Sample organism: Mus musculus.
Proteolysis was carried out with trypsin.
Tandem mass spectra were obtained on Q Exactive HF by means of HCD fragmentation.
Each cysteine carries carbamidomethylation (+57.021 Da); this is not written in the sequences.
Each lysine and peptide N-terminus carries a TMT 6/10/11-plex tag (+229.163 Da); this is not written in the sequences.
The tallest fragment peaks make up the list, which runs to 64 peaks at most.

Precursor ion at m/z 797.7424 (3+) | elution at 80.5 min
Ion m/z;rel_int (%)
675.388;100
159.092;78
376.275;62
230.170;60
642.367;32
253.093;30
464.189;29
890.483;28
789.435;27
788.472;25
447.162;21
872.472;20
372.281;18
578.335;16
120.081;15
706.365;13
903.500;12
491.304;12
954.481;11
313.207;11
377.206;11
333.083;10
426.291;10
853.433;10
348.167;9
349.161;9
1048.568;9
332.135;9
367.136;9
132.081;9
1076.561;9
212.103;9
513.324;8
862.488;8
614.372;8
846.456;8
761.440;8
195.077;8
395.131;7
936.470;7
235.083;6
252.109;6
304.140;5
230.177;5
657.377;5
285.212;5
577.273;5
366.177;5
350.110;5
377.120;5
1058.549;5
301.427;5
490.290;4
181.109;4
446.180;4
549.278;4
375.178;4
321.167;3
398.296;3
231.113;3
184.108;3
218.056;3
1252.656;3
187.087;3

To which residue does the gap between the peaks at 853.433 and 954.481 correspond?
Spacing 101.048 -> threonine (T), residue mass 101.048.

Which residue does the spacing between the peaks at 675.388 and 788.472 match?
It works out to 113.084, which fits leucine or isoleucine (L/I) (residue mass 113.084).

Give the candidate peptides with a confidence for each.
{"M[+15.9949]ISEFTWPNHDLPSDK": "99%"}

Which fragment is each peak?
imm. F at 120.081; imm. W at 159.092; int PN-CO at 184.108; int PN at 212.103; cleaved tag at 230.170; int NH at 252.109; int HD at 253.093; int PNH at 349.161; int HDL at 366.177; int NHD at 367.136; y1 at 376.275; b1 at 377.206; b2-CH4SO at 426.291; int PNHD at 464.189; b2 at 490.290; y2 at 491.304; b3-CH4SO at 513.324; int PNHDL at 577.273; y3 at 578.335; b4-CH4SO at 642.367; y4-H2O at 657.377; y4 at 675.388; b4 at 706.365; y5 at 788.472; b5-CH4SO at 789.435; b5 at 853.433; b6-CH4SO at 890.483; y6 at 903.500; b6-H2O at 936.470; b6 at 954.481; b7-CH4SO at 1076.561

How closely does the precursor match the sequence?
Referenced to the computed m/z of 797.7400, the error is +3.0 ppm.

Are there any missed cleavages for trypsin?
The peptide contains none.

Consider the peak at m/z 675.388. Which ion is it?
m/z 675.388 represents y4, namely the last 4 residues (PSDK), charge 1+.

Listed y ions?
y1, y2, y3, y4, y5 and y6.